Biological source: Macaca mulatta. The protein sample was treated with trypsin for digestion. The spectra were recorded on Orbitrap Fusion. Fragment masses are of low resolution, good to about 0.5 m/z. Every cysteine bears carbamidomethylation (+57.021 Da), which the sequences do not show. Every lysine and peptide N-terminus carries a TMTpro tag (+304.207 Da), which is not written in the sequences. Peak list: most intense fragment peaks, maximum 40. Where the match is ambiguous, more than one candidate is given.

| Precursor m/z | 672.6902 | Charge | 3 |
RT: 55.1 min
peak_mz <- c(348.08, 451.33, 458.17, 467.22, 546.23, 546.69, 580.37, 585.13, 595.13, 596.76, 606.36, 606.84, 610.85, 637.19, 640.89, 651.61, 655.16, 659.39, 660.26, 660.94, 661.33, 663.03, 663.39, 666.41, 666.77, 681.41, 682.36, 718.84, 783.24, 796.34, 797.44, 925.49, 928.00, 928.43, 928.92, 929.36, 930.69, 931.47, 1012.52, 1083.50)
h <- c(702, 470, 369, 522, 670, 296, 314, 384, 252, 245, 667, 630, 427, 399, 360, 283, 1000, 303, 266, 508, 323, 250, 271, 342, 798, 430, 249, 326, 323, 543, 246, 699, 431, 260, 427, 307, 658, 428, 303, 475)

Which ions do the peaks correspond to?
451.33,y(1)
580.37,y(2)
681.41,y(3)
796.34,y(4)
546.23,y(7) 2+
663.39,b(4)
925.49,b(6)
1012.52,b(7)
1083.50,b(8)
610.85,b(9) 2+
718.84,b(11) 2+
783.24,b(12) 2+
595.13,y(8)-H2O 2+ or y(8)-NH3 2+
666.77,prec-H2O 3+
682.36,y(3) M+1
797.44,y(4) M+1

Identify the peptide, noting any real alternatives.
SVTAFDSAHDTEK, 99%